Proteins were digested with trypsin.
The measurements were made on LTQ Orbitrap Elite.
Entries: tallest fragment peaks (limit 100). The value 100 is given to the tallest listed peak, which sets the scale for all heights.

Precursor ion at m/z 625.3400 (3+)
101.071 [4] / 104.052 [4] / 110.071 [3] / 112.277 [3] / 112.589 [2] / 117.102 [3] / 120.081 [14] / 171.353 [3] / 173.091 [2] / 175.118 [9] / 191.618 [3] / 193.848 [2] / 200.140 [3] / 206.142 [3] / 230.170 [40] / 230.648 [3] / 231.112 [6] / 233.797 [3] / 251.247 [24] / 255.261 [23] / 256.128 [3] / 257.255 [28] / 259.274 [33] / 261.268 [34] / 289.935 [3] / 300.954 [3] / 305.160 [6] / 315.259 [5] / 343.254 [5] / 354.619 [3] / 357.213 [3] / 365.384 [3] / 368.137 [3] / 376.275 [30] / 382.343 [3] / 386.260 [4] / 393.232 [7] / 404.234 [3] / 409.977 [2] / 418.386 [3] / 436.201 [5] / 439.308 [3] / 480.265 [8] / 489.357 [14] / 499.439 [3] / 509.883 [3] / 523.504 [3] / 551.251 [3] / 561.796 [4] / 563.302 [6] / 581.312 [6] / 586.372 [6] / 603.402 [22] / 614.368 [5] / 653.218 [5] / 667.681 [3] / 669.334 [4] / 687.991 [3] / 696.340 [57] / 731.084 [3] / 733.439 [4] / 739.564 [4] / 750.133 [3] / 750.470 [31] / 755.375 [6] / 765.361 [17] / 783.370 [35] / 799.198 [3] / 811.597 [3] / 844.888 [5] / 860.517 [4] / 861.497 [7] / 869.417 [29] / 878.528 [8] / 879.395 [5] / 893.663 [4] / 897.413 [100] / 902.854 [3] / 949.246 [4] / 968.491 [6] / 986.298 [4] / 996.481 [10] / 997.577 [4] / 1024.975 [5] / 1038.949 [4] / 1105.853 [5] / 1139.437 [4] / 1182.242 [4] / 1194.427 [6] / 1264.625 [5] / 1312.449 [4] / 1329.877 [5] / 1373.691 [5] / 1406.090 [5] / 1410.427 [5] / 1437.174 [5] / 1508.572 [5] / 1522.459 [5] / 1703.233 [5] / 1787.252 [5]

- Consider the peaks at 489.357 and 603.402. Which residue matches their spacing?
  A residue mass of 114.043, that of asparagine (N), matches the observed gap of 114.045.

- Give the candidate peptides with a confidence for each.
  1. [TMT6plex]-YSTDSNVQFNLK[TMT6plex]: confident

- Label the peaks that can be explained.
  {"897.413": "b6", "696.340": "b4", "230.170": "cleaved tag", "783.370": "b5", "750.470": "y4", "376.275": "y1", "869.417": "a6", "603.402": "y3", "765.361": "b5-H2O", "489.357": "y2", "120.081": "immonium F", "996.481": "b7", "878.528": "y5", "480.265": "b2", "393.232": "b1", "861.497": "y5-NH3", "755.375": "a5", "563.302": "b3-H2O", "581.312": "b3", "968.491": "a7", "586.372": "y3-NH3", "879.395": "b6-H2O", "101.071": "immonium Q", "733.439": "y4-NH3"}

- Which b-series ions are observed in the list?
  b1, b2, b3, b4, b5, b6 and b7.

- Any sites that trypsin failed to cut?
  Zero missed sites.